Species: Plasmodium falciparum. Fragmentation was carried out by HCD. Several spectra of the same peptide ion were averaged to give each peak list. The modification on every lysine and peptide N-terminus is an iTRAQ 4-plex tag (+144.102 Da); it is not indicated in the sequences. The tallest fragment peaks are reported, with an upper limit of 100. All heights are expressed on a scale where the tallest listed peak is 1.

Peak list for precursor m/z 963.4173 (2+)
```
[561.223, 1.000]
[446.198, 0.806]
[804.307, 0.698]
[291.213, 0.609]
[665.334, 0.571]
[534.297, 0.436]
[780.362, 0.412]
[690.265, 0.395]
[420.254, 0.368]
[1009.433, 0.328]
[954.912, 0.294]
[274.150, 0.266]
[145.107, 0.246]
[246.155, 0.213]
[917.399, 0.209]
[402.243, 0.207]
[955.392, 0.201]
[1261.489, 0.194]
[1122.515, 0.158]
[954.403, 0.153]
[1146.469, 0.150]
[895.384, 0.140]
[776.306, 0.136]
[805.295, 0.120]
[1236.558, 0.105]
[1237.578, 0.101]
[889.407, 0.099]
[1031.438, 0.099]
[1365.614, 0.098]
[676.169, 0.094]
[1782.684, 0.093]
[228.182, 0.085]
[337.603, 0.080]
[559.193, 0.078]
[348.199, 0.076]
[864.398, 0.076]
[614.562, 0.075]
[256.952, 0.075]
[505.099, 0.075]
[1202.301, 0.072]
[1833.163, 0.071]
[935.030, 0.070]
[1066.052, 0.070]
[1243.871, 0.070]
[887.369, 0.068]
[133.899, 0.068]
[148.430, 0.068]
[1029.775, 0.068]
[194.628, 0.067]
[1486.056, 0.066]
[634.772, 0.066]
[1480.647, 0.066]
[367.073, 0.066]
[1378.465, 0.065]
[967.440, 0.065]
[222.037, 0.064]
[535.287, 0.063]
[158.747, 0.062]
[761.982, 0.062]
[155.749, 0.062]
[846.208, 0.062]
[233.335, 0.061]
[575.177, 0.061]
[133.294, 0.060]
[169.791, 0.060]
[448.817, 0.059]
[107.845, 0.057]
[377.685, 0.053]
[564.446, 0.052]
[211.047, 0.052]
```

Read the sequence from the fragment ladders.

The precursor is at m/z 963.4173, its charge is 2+, and its neutral mass is 1924.820 Da.

y ladder as read from the C-terminus, with water plus a proton (19.018) as the base:
y1 291.213: +272.195 = K(+144.10)
y2 420.254: +129.041 = E
y3 534.297: +114.043 = N
y4 665.334: +131.037 = M
y5 780.362: +115.028 = D
y6 895.384: +115.022 = D
y7 1009.433: +114.049 = N
y8 1122.515: +113.082 = L/I
y9 1236.558: +114.043 = N
y10 1365.614: +129.056 = E
Intact peptide (MH+) less the final y ion: 560.21 = an unassigned stretch

b-ion series, N-terminus onward, starting at 1.007 (a proton):
b1 274.150: +273.143 = E with the terminal +144.10
b3 446.198: +172.048 = possibly D + G
b4 561.223: +115.025 = D
b5 690.265: +129.042 = E
b6 804.307: +114.042 = N
b7 917.399: +113.092 = L/I
b8 1031.438: +114.039 = N
b9 1146.469: +115.031 = D
b10 1261.489: +115.020 = D

Together the steps give E[172.048]DENLNDDMNEK, with each open stretch written as its mass. I and L are not distinguished.

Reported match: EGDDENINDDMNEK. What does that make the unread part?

- GD: calculated 172.048, observed 172.048
Calculated mass 1924.820 Da; observed 1924.820 Da.

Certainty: 99%
Ions assigned: whole tag (145.107), a1 (246.155), b1 (274.150), y1 (291.213), y2-H2O (402.243), y2 (420.254), b3 (446.198), y3 (534.297), b4 (561.223), y4 (665.334), b5 (690.265), a6 (776.306), y5 (780.362), b6 (804.307), a7 (889.407), y6 (895.384), b7 (917.399), precursor-H2O++ (954.403), precursor-H2O++ iso1 (954.912), y7 (1009.433), b8 (1031.438), y8 (1122.515), b9 (1146.469), y9 (1236.558), y9 iso1 (1237.578), b10 (1261.489), y10 (1365.614)